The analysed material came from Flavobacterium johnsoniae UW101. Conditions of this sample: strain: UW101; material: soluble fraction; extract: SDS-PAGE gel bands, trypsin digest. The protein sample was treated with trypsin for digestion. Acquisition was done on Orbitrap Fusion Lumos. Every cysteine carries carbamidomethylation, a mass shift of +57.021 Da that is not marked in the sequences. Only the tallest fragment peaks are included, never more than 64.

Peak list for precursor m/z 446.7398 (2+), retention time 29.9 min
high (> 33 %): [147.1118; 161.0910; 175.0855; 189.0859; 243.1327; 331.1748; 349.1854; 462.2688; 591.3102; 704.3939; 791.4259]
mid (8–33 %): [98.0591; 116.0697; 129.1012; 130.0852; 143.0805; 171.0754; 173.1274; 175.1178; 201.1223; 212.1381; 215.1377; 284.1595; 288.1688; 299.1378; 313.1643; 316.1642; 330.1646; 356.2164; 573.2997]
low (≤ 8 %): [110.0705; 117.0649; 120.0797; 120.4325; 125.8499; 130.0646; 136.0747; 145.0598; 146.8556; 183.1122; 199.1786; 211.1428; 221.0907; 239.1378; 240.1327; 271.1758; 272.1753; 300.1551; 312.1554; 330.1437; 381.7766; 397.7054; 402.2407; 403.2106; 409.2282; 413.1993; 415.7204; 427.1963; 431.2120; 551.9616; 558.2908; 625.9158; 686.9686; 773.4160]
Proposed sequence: TSLEIW[Oxidation]K
ID confidence: very likely, 90%
Also possible: none
Calculated mass: 891.4702 Da
Bond coverage: 6 of 6
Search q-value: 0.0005
Protein: Small ribosomal subunit protein uS7 (rpsG, A5FMY4)
Position in protein: 59-65
Precursor neutral mass: 891.465 Da
Fragment ions:
mz,ion
129.1012,y1-H2O
130.0852,y1-NH3
147.1118,y1
161.0910,a2
171.0754,b2-H2O
173.1274,int(SL-CO)
183.1122,int(SL-H2O)
189.0859,b2
201.1223,int(SL)
215.1377,int(LE-CO)
243.1327,int(LE)
284.1595,b3-H2O
288.1688,int(IW[Oxidation]-CO)
312.1554,int(SLE-H2O)
316.1642,int(IW[Oxidation])
330.1646,int(SLE)
331.1748,y2-H2O
349.1854,y2
356.2164,int(LEI)
413.1993,b4-H2O
431.2120,b4
462.2688,y3
558.2908,int(LEIW[Oxidation])
573.2997,y4-H2O
591.3102,y4
704.3939,y5
773.4160,y6-H2O
791.4259,y6